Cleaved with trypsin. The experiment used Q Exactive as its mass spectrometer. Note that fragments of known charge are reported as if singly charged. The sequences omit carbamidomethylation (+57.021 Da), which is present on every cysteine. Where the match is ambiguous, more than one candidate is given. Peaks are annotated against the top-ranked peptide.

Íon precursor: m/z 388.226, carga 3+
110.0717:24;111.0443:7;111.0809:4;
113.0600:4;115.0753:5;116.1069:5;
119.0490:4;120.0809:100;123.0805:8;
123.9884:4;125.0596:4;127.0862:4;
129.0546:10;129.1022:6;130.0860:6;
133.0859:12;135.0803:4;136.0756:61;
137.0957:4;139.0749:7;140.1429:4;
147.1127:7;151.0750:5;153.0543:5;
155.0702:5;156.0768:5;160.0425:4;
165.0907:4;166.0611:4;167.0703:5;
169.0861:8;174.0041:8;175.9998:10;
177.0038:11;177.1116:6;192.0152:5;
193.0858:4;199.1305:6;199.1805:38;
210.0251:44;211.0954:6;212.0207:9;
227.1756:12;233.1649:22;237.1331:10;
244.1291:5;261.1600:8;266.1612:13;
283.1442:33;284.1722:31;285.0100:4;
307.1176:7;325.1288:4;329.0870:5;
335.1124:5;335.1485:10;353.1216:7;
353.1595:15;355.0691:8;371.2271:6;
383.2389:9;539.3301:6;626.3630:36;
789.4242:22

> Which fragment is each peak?
147.1127 = y1 | 284.1722 = y2 | 383.2389 = y3 | 539.3301 = y5 | 626.3630 = y6 | 789.4242 = y7 | 227.1756 = b2 | 129.1022 = y1-H2O | 130.0860 = y1-NH3 | 266.1612 = y2-H2O | 199.1805 = a2 | 233.1649 = internal-LF-CO | 237.1331 = internal-VH | 244.1291 = internal-SGV | 261.1600 = internal-LF | 110.0717 = Imm-H | 120.0809 = Imm-F | 136.0756 = Imm-Y

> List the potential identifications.
1. ILFYSGVVHK | confident